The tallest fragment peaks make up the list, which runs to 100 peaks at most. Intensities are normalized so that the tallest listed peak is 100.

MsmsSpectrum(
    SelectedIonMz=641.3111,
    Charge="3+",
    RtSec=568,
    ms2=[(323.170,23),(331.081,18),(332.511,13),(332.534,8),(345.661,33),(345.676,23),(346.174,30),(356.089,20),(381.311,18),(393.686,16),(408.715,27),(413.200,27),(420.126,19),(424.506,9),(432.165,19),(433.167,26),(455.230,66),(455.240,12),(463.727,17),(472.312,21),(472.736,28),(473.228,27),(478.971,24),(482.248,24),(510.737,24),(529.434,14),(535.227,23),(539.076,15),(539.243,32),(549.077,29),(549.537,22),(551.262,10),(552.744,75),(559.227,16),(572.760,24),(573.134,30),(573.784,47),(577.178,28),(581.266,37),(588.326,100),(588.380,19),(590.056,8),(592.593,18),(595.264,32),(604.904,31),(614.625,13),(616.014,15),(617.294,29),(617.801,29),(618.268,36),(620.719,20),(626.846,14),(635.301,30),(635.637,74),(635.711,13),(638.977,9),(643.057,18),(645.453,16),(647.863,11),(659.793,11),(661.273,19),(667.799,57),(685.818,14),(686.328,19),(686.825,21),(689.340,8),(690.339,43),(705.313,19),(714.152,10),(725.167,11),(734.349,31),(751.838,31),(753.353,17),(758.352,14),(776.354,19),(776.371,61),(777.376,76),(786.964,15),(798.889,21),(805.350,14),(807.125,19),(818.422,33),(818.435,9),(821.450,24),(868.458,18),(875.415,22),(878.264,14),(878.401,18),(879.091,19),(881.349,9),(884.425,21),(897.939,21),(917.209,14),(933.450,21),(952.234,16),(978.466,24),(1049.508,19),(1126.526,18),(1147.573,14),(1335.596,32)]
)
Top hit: RGPSGPHSPAC[+57.0215]MVPAATTK, 99%
Modified residues: carbamidomethylation on C11; Elemental formula: C80H132N26O25S2; Calculated mass: 1920.9298 Da; Intensity explained: 31%; Backbone bonds with an ion: 10 of 18; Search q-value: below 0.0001; Observed mass: 1920.911 Da
Identified fragments:
588.326  y6
818.435  y8
978.466  y9
1049.508  y10
573.784  y11^2+
617.294  y12^2+
685.818  y13^2+
734.349  y14^2+
455.240  b5
689.340  b7
776.371  b8
472.736  b10^2+
552.744  b11^2+
618.268  b12^2+
667.799  b13^2+
751.838  b15^2+
758.352  b8-18
463.727  b10-18^2+
635.301  p-18^3+
635.637  p-17^3+
559.227  internal PAC[+57.0215]MV
617.801  y12^2+ 13C

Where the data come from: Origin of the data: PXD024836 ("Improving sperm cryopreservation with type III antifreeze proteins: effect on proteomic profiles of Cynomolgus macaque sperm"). The sample: organism: Macaca fascicularis; material: sperm. enzyme=trypsin. The instrument used was timsTOF Pro.